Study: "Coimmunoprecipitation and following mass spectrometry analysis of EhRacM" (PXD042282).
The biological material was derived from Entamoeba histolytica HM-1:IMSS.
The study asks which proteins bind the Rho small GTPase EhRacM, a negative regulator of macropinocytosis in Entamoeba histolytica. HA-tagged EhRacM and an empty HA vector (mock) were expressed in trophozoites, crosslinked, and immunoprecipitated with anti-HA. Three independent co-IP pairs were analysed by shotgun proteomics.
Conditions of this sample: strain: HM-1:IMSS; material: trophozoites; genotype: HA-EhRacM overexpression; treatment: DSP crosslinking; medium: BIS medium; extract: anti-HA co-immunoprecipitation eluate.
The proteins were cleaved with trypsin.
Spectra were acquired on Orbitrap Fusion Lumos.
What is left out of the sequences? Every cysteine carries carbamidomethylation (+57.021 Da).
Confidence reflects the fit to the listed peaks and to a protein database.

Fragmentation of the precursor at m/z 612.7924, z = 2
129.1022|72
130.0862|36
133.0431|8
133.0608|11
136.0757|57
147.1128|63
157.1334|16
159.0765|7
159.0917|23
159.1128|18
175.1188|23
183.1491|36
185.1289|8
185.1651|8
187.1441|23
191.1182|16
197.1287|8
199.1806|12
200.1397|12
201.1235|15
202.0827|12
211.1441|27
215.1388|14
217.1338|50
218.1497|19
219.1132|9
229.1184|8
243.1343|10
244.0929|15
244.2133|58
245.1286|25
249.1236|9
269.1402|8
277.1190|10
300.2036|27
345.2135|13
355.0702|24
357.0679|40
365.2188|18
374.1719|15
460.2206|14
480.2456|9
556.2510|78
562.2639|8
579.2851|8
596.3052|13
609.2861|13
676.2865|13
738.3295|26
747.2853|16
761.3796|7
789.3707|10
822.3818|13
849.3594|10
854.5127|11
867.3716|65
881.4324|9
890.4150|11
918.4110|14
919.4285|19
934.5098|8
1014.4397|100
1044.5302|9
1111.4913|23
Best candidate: LPFEEEDFAK (99%)
Modifications: none | Elemental formula: C57H81N11O19 | Mass error: -0.6 ppm | Share of listed intensity explained: 47% | Backbone bonds with an ion: 9 of 9 | Neutral mass: 1223.570 Da | Stretches of unproven order: none
Fragment ions: 147.1128 (y1) | 218.1497 (y2) | 365.2188 (y3) | 480.2456 (y4) | 609.2861 (y5) | 738.3295 (y6) | 867.3716 (y7) | 1014.4397 (y8) | 1111.4913 (y9) | 556.2510 (y9^2+) | 211.1441 (b2) | 129.1022 (y1-H2O) | 130.0862 (y1-NH3) | 200.1397 (y2-H2O) | 201.1235 (y2-NH3) | 849.3594 (y7-H2O) | 183.1491 (a2) | 374.1719 (int(PFE)) | 747.2853 (int(PFEEED))